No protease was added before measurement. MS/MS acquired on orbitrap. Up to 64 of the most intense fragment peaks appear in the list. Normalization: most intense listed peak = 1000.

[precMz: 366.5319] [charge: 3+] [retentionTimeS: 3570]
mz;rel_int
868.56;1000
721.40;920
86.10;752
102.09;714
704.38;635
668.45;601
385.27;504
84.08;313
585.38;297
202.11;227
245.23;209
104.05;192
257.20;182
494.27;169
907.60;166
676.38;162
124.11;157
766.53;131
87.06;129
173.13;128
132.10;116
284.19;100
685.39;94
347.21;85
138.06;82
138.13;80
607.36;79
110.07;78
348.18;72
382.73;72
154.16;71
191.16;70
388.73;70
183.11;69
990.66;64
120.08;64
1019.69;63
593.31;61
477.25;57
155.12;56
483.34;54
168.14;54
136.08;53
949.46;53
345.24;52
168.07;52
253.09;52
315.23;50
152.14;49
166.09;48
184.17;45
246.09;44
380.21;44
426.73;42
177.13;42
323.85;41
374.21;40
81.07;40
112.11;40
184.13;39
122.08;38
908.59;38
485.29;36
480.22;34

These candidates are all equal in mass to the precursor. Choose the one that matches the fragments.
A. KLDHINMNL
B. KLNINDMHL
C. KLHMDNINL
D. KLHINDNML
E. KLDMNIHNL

It's A: KLDHINMNL. b and y ion matches: 5 for A, 1 for B, 2 for C, 2 for D and 2 for E.

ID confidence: 98%
Peak assignments: [(721.40, "b6"), (86.10, "L/I immonium"), (704.38, "b6-NH3"), (84.08, "K-NH3 immonium"), (104.05, "M immonium"), (494.27, "b4"), (87.06, "N immonium"), (132.10, "y1"), (607.36, "b5"), (110.07, "H immonium"), (477.25, "b4-NH3"), (949.46, "b8-NH3"), (426.73, "b7(2+)"), (480.22, "internal DHIN")]